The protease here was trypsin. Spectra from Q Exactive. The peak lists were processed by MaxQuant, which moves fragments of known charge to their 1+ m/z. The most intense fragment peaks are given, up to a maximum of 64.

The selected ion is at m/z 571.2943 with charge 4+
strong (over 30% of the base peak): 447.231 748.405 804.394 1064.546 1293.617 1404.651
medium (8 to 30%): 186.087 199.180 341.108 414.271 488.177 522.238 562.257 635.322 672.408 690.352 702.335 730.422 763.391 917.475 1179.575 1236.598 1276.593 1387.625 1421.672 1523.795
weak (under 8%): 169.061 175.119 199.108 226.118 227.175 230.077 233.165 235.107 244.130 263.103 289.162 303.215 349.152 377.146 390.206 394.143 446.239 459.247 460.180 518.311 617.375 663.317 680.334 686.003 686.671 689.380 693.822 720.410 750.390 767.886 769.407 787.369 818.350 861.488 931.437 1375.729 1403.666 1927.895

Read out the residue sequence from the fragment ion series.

Precursor m/z = 571.2943, charge = 4+, neutral mass = 2281.148 Da.

Stepping through the y ions from the C-terminus, beginning from water plus a proton (19.018):
y1 175.119: +156.101 = R
y? 289.162: +114.043 = maybe N, or G + G
y? 390.206: +101.044 = T
y? 447.231: +57.025 = G
y? 562.257: +115.026 = D
y? 690.352: +128.095 = K
y? 804.394: +114.042 = N
y? 917.475: +113.081 = L/I
y? 1064.546: +147.071 = F
y? 1179.575: +115.029 = D
y? 1236.598: +57.023 = G
y? 1293.617: +57.019 = G
y? 1421.672: +128.055 = Q
y? 1927.895: +506.223 = a gap (residues unknown)
Spacing between the final y ion and MH+: 354.26 = a gap (residues unknown)

b-ion series, N-terminus onward, starting at 1.007 (a proton):
b2 227.175: +226.168 = maybe L/I + L/I
b? 748.405: +521.230 = a gap (residues unknown)
b? 861.488: +113.083 = L/I

b 227.175 plus y 1927.895 differs from the neutral mass plus two protons by 128.09 = K
b 748.405 plus y 1927.895 differs from the neutral mass plus two protons by 393.14 = a gap (residues unknown)

These singly charged ions give only part of the sequence: {226.168}K{393.14}LQGGDFLNKDGT{114.043}R. Leu and Ile weigh the same, so both are written L.

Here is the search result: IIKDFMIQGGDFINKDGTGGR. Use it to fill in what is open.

The gap of 226.168 is II, calculated 226.168.
The gap of 393.14 is DFM, calculated 393.136.
The gap of 114.043 is GG, calculated 114.043.
Its calculated mass is 2281.153 Da, and the precursor gives 2281.148.

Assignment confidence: near certain, 99%
Marked peaks: 175.119 is y1+ | 186.087 is int(QG) | 199.180 is a2+ | 227.175 is b2+ | 230.077 is int(GGD) | 235.107 is int(DF-CO) | 244.130 is int(KD) | 263.103 is int(DF) | 289.162 is y3+ | 377.146 is int(GGDF) | 390.206 is y4+ | 394.143 is int(DFM) | 447.231 is y5+ | 459.247 is y9++ | 522.238 is int(KDFM) | 562.257 is y6+ | 686.003 is y19+++ | 690.352 is y7+ | 702.335 is y14-H2O++ | 720.410 is a6+ | 748.405 is b6+ | 767.886 is y15++ | 787.369 is y8-NH3+ | 804.394 is y8+ | 861.488 is b7+ | 917.475 is y9+ | 1064.546 is y10+ | 1179.575 is y11+ | 1236.598 is y12+ | 1276.593 is y13-NH3+ | 1293.617 is y13+ | 1403.666 is y14-H2O+ | 1404.651 is y14-NH3+ | 1421.672 is y14+ | 1927.895 is y18+